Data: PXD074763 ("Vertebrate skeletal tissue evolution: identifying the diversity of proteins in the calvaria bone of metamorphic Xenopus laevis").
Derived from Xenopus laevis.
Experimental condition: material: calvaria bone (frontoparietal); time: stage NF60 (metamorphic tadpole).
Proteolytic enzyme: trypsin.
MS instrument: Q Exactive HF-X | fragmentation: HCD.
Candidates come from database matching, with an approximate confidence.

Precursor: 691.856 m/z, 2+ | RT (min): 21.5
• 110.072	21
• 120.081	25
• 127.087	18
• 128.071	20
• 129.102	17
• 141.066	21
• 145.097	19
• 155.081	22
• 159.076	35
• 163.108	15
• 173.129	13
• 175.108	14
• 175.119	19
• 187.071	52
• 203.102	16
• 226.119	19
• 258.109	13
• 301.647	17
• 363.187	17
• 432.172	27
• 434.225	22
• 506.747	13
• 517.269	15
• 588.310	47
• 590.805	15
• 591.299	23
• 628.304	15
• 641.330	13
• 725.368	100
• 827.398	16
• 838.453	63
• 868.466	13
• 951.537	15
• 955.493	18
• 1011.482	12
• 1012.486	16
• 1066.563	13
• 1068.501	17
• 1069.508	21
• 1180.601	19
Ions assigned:
imm. H 110.072
a2 175.108
y1 175.119
b2 203.102
y6++ 363.187
b4 432.172
y4 517.269
y5 588.310
y10++ 590.805
y11++ 641.330
y6 725.368
y7 838.453
y8 951.537
y9 1066.563
y10 1180.601
Leading candidate: TTNDLLHAENVR - 0.50; alternatively TTNDILHAENVR - 0.50
Mass alone cannot separate the I and L versions.
Observed mass: 1381.697 Da